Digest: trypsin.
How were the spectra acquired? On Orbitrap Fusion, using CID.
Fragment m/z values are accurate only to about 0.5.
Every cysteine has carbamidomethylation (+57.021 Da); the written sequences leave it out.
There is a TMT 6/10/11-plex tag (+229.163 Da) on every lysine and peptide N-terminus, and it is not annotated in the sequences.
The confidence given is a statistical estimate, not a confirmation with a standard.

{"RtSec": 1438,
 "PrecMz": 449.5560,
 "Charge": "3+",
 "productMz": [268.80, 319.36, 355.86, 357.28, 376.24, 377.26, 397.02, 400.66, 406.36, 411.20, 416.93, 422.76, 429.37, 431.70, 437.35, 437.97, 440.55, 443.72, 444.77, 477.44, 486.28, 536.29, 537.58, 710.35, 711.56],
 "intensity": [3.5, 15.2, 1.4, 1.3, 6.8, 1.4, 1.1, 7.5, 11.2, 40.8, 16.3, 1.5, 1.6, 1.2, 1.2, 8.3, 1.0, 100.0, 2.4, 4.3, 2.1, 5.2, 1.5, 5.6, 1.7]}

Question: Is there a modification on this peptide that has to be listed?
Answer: Yes. Mods: phosphorylation on T2.

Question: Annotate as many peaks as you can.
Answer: 536.29 y2, 268.80 y2 2+, 319.36 y3 2+, 710.35 b4, 406.36 b5 2+, 477.44 b6-H2O 2+, 416.93 p-H3PO4 3+, 443.72 p-H2O 3+

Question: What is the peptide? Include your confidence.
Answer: QT[Phospho]GNTCK [highly likely, 95%]

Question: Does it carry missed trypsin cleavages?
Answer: None.